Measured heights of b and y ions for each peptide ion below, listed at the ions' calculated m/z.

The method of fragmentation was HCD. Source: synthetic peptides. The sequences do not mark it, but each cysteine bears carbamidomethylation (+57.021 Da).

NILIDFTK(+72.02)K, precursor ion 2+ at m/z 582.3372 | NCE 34
(147.113, 7.8) [y1];
(228.134, 68.0) [b2];
(341.218, 31.2) [b3];
(347.229, 46.3) [y2];
(448.277, 29.5) [y3];
(509.284, 2.9) [b8²⁺];
(595.345, 31.1) [y4];
(710.372, 52.8) [y5];
(823.456, 81.0) [y6];
(936.540, 100.0) [y7];
(1017.562, 4.6) [b8]

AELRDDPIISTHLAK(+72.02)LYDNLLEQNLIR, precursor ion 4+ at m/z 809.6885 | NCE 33
(175.119, 38.6) [y1];
(288.203, 14.9) [y2];
(399.193, 3.4) [b7²⁺];
(401.287, 9.4) [y3];
(443.261, 2.4) [y7²⁺];
(450.233, 3.8) [b12³⁺];
(515.330, 16.5) [y4];
(585.299, 4.5) [b5];
(606.317, 2.5) [b11²⁺];
(643.389, 36.0) [y5];
(674.846, 15.1) [b12²⁺];
(700.326, 32.8) [b6];
(731.388, 15.1) [b13²⁺];
(738.402, 26.3) [y18³⁺];
(766.907, 31.9) [b14²⁺];
(772.431, 100.0) [y6];
(784.413, 15.2) [b20³⁺];
(797.379, 4.8) [b7];
(866.965, 81.5) [b15²⁺];
(885.515, 88.8) [y7];
(910.463, 16.4) [b8];
(923.507, 44.9) [b16²⁺];
(998.599, 7.2) [y8];
(1005.039, 9.2) [b17²⁺];
(1013.060, 3.6) [y16²⁺];
(1023.547, 12.9) [b9];
(1062.552, 28.5) [b18²⁺];
(1110.579, 7.5) [b10];
(1112.642, 5.6) [y9];
(1119.574, 39.9) [b19²⁺];
(1176.116, 11.9) [b20²⁺];
(1211.627, 9.6) [b11];
(1227.669, 7.3) [y10];
(1232.658, 3.7) [b21²⁺];
(1348.686, 4.6) [b12];
(1461.770, 5.7) [b13];
(1461.788, 5.7) [y24²⁺];
(1532.807, 5.3) [b14]

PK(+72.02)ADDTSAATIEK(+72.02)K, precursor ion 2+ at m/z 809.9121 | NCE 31
(147.113, 24.5) [y1];
(298.176, 100.0) [b2];
(347.229, 68.2) [y2];
(369.213, 35.2) [b3];
(394.177, 3.9) [b7²⁺];
(429.696, 3.4) [b8²⁺];
(465.214, 5.0) [b9²⁺];
(476.271, 35.9) [y3];
(484.240, 24.0) [b4];
(515.738, 4.1) [b10²⁺];
(572.280, 1.2) [b11²⁺];
(589.356, 12.1) [y4];
(599.267, 26.1) [b5];
(661.328, 1.0) [y12²⁺];
(690.403, 21.0) [y5];
(700.315, 6.6) [b6];
(761.440, 19.8) [y6];
(787.347, 0.9) [b7];
(832.477, 5.9) [y7];
(858.384, 3.4) [b8];
(919.509, 12.5) [y8];
(929.421, 7.8) [b9];
(1020.557, 15.3) [y9];
(1030.469, 6.2) [b10];
(1135.584, 10.1) [y10];
(1143.553, 2.7) [b11];
(1250.611, 26.0) [y11];
(1272.595, 6.8) [b12];
(1321.648, 41.8) [y12];
(1472.712, 0.5) [b13];
(1521.764, 5.5) [y13]